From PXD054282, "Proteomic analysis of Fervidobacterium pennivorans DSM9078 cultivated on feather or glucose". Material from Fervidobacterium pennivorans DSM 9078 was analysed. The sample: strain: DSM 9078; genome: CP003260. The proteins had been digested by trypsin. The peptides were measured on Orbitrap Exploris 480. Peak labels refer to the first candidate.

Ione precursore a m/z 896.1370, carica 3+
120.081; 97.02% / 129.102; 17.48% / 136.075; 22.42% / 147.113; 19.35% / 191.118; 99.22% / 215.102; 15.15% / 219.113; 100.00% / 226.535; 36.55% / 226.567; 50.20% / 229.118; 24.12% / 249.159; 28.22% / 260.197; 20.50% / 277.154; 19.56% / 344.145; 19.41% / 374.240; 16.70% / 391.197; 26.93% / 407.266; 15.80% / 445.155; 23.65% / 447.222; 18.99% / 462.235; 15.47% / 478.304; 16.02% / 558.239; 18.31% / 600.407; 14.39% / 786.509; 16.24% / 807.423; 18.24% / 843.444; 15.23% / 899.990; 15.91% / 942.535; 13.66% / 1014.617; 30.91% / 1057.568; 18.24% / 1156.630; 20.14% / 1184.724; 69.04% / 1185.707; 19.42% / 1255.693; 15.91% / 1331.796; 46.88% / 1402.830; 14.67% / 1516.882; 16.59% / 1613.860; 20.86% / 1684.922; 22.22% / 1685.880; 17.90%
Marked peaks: 147.11 (y1 +K), 260.20 (y2 +I), 407.27 (y3 +F), 478.30 (y4 +A), 942.54 (y8), 1057.57 (y9 +D), 1156.63 (y10 +V), 1255.69 (y11 +V), 1613.86 (y14 +TEQ), 807.42 (y14 2+), 1684.92 (y15 +A), 219.11 (b2 +AF), 447.22 (b4 +ID), 129.10 (y1-H2O), 191.12 (a2), 215.10 (int DV), 229.12 (int ID), 344.15 (int DDI), 445.16 (int DVDD), 120.08 (immonium F)
Top hit: AFIDVDDILATEQVVDHDVIAFIK
Probability correct: 99%
PTMs: none
Chemical formula: C123H192N28O39
Theoretical neutral mass: 2685.3901 Da
Mass error: -0.4 ppm
Intensity explained: 55%
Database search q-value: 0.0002
Organism: Fervidobacterium pennivorans
Observed mass: 2685.389 Da
Order not shown by the fragments: A1-F2, I3-D4, V5-L9, T11-Q13, H17-I20